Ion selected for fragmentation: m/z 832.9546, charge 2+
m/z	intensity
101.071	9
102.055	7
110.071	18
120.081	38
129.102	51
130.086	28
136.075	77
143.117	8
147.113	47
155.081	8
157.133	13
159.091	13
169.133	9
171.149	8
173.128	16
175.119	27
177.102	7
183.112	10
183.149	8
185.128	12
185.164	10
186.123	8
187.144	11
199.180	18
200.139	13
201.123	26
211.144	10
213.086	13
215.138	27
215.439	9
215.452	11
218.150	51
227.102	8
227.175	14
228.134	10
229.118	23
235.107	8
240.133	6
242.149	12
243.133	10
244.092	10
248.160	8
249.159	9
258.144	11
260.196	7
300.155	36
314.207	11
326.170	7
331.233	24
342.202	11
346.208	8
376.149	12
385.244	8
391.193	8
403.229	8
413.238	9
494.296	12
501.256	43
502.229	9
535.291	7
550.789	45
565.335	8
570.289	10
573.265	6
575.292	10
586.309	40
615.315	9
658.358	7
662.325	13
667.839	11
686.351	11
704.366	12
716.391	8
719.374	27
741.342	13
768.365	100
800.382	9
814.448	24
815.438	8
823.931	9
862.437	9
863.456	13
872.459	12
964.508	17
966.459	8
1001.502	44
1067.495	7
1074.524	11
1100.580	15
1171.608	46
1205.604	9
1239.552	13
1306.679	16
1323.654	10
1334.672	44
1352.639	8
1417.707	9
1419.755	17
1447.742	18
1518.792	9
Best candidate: GRDFVSPIEVAYIAK, 0.99
PTMs: none | Calculated monoisotopic mass: 1663.8934 Da | Intensity explained: 47% | Measured neutral mass: 1663.895 Da | Order taken from the database: G1-V5, P7-I8
Labelled peaks:
| m/z | ion |
|---|---|
| 147.113 | y_1 |
| 218.150 | y_2 |
| 331.233 | y_3 |
| 494.296 | y_4 |
| 565.335 | y_5 |
| 575.292 | b_5 |
| 662.325 | b_6 |
| 872.459 | b_8 |
| 1001.502 | b_9 |
| 501.256 | b_9^2+ |
| 1100.580 | b_10 |
| 550.789 | b_10^2+ |
| 1171.608 | b_11 |
| 586.309 | b_11^2+ |
| 1334.672 | b_12 |
| 667.839 | b_12^2+ |
| 1518.792 | b_14 |
| 129.102 | y_1-H2O |
| 130.086 | y_1-NH3 |
| 200.139 | y_2-H2O |
| 201.123 | y_2-NH3 |
| 314.207 | y_3-NH3 |
| 1306.679 | a_12 |
| 300.155 | internal-EVA |
| 342.202 | internal-IEV |
| 413.238 | internal-IEVA |
| 102.055 | imm(E) |
| 120.081 | imm(F) |
| 136.075 | imm(Y) |

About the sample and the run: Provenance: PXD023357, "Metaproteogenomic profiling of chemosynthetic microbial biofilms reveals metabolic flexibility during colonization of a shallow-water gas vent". Experimental condition: organism: microbial mat metagenome (Epsilon- and Gammaproteobacteria); material: filamentous microbial biofilm; setting: shallow-water marine gas vent, about 3 m depth; extract: total protein, Laemmli buffer and urea, in-gel trypsin digest; method: label-free nanoLC-MS/MS, C18, Q Exactive HF, data-dependent acquisition. Digestion protease: trypsin.